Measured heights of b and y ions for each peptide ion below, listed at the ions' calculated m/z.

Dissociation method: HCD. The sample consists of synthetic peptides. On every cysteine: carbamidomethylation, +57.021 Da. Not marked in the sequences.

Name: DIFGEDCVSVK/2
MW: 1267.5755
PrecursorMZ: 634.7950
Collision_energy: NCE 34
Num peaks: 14
147.113 410 y1
229.118 999 b2
246.181 150 y2
333.213 609 y3
376.187 60 b3
418.695 10 y7 2+
432.282 150 y4
433.208 40 b4
520.740 190 y9 2+
592.312 220 y5
707.339 280 y6
836.382 220 y7
893.403 889 y8
1040.472 509 y9

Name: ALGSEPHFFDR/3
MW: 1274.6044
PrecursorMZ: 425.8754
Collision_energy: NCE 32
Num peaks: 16
175.119 290 y1
185.128 170 b2
242.150 10 b3
290.146 50 y2
361.174 589 y5 2+
409.701 999 y6 2+
437.214 230 y3
474.222 20 y7 2+
517.738 50 y8 2+
546.249 380 y9 2+
584.283 689 y4
602.791 30 y10 2+
721.342 280 y5
818.394 609 y6
947.437 30 y7
1091.490 20 y9

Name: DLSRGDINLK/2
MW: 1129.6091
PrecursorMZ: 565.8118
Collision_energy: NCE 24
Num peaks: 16
147.113 519 y1
229.118 40 b2
260.197 280 y2
374.240 90 y3
436.217 150 b8 2+
451.756 40 y8 2+
472.251 110 b4
487.324 659 y4
492.759 90 b9 2+
508.298 999 y9 2+
644.300 689 b6
659.372 40 y6
757.384 200 b7
871.427 839 b8
902.505 40 y8
984.511 809 b9

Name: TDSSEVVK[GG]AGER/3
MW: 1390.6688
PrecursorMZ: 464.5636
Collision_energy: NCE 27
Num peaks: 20
175.119 180 y1
217.082 470 b2
304.114 210 b3
304.162 40 y2
337.683 410 y5 2+
361.183 579 y3
387.217 280 y6 2+
432.220 999 y4
436.751 60 y7 2+
501.272 70 y8 2+
520.189 130 b5
544.788 70 y9 2+
588.304 190 y10 2+
619.257 150 b6
645.818 80 y11 2+
674.358 879 y5
718.325 60 b7
773.426 500 y6
872.495 280 y7
1001.537 80 y8

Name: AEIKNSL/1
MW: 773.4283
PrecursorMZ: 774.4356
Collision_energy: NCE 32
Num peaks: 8
201.087 899 b2
314.171 300 b3
333.177 170 y3
442.266 130 b4
461.272 999 y4
556.309 579 b5
574.356 390 y5
643.341 410 b6

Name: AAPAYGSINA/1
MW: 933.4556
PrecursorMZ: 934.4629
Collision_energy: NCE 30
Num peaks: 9
204.098 220 y2
240.134 280 b3
311.171 529 b4
474.235 450 b5
531.256 190 b6
618.288 180 b7
624.299 190 y6
731.372 160 b8
792.389 999 y8

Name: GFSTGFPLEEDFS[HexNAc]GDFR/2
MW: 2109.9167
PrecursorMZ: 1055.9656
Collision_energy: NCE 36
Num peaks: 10
175.119 90 y1
205.097 130 b2
292.129 40 b3
322.187 999 y2
494.236 30 y4
931.416 140 y6
1046.443 30 y7
1175.485 40 y8
1304.528 50 y9
1514.665 380 y11

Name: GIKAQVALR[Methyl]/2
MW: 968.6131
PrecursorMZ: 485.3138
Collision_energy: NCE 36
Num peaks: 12
171.113 50 b2
189.135 220 y1
299.208 20 b3
302.219 30 y2
370.245 90 b4
373.256 140 y3
400.261 290 y7 2+
472.324 240 y4
498.303 20 b5
600.383 450 y5
671.420 999 y6
799.515 240 y7

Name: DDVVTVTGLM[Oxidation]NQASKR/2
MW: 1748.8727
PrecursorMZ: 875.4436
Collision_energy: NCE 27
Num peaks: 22
175.119 154 y1
231.061 77 b2
330.130 999 b3
390.246 154 y3
429.198 461 b4
461.283 77 y4
530.246 307 b5
561.290 154 y10 2+
610.824 154 y11 2+
661.348 461 y12 2+
703.385 154 y6
710.882 307 y13 2+
730.362 77 b7
760.417 230 y14 2+
817.930 77 y15 2+
850.420 230 y7
963.504 154 y8
1020.526 615 y9
1121.573 999 y10
1220.642 307 y11
1321.689 538 y12
1420.758 77 y13

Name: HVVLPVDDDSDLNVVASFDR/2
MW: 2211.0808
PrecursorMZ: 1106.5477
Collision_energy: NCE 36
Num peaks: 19
175.119 270 y1
237.135 999 b2
336.203 799 b3
437.214 20 y3
449.287 270 b4
524.246 60 y4
595.283 100 y5
694.352 80 y6
793.420 30 y7
907.463 20 y8
1020.547 430 y9
1135.574 20 y10
1222.606 320 y11
1337.633 120 y12
1452.660 150 y13
1567.687 90 y14
1763.808 320 y16
1876.892 30 y17
1975.961 30 y18

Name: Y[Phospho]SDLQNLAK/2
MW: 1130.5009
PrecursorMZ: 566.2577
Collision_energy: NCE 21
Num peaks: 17
147.113 380 y1
218.150 679 y2
331.069 899 b2
331.234 180 y3
401.227 40 y7 2+
444.743 10 y8 2+
445.277 649 y4
446.096 320 b3
559.180 300 b4
573.336 909 y5
686.420 529 y6
687.239 210 b5
801.281 90 b6
801.446 999 y7
888.479 210 y8
914.366 370 b7
985.403 230 b8

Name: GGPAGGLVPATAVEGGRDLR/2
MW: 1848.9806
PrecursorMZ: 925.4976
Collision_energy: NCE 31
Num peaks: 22
175.119 110 y1
212.103 50 b3
283.140 50 b4
288.203 999 y2
340.162 40 b5
397.183 60 b6
403.230 30 y3
510.267 160 b7
609.336 190 b8
621.333 160 y12 2+
670.868 30 y13 2+
673.374 110 y6
727.410 30 y14 2+
755.920 10 y15 2+
784.431 30 y16 2+
802.417 10 y7
868.476 40 y18 2+
896.987 10 y19 2+
1073.570 10 y10
1241.660 310 y12
1340.728 30 y13
1562.792 230 b18